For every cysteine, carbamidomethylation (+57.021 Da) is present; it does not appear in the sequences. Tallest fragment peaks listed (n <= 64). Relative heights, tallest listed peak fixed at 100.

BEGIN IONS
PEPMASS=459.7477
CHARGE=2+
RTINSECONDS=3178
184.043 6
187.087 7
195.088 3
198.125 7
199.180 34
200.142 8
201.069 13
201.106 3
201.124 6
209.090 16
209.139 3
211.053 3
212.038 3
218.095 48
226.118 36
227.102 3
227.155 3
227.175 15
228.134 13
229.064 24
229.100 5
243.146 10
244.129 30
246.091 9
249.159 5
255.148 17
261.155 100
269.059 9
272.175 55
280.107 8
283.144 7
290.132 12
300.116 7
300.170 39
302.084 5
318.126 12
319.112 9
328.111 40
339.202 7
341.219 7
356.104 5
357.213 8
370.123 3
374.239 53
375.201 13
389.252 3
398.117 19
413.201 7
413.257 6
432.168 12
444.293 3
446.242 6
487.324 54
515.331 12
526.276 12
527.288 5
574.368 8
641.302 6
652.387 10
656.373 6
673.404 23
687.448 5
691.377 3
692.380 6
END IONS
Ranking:
* NMWLLNK, probability 0.95
Modified residues: none
Monoisotopic mass: 917.4793 Da
Precursor error: +1.7 ppm
Backbone bonds with an ion: 4 of 6
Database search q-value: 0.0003
Protein's organism: Leishmania mexicana
Precursor neutral mass: 917.481 Da
Order not fixed by the main ion series: N1-M2, N6-K7
Peaks accounted for: y_2 261.155 | y_4 487.324 | y_3 374.239 | a_2 218.095 | y_2-NH3 244.129 | b_2-NH3 229.064 | y_5 673.404 | b_3 432.168 | y_2-H2O 243.146 | b_2 246.091 | y_3-NH3 357.213 | internal LLN 341.219 | internal WLL 413.257 | y_5-NH3 656.373

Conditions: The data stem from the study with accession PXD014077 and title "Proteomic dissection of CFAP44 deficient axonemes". Sample species: Leishmania mexicana MHOM/GT/2001/U1103. Sample conditions: strain: MHOM/GT/2001/U1103 Cas9 T7; material: flagellar skeletons (axonemes) of promastigotes; genotype: parental (Cas9 T7); extract: detergent- and salt-insoluble flagellar skeleton fraction. Proteolysis: trypsin. Instrument = Q Exactive; fragmentation = HCD.